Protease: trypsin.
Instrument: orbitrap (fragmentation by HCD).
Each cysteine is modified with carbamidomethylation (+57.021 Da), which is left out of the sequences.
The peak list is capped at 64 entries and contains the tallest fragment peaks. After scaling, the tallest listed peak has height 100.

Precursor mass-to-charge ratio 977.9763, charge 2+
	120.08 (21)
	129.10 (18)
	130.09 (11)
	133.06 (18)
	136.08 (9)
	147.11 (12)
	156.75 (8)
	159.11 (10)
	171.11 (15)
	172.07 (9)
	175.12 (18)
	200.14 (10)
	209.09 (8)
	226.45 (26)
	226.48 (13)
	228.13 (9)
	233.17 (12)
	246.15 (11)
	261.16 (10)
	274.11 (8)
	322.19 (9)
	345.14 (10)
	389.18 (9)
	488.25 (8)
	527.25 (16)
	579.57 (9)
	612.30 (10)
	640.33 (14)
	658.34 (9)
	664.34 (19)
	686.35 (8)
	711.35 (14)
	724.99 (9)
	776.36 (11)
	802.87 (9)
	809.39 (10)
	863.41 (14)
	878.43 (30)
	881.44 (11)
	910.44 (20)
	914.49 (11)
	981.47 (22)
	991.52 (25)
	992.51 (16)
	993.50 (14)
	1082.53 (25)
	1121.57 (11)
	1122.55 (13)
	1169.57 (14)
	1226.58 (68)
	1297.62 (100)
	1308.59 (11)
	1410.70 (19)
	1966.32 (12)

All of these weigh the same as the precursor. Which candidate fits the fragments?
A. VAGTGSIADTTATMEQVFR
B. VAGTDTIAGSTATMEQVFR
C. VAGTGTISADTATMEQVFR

VAGTDTIAGSTATMEQVFR (B). Matching the b and y ions to the spectrum gives 8 for A, 13 for B and 8 for C.

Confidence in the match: 99%
Explained peaks: 175.12 -> y1, 322.19 -> y2, 809.39 -> y6, 910.44 -> y7, 981.47 -> y8, 1082.53 -> y9, 1169.57 -> y10, 1226.58 -> y11, 1297.62 -> y12, 1410.70 -> y13, 171.11 -> b2, 228.13 -> b3, 658.34 -> b7, 527.25 -> b6-H2O, 640.33 -> b7-H2O, 200.14 -> a3, 274.11 -> GTD internal, 345.14 -> AGTD internal, 120.08 -> immonium F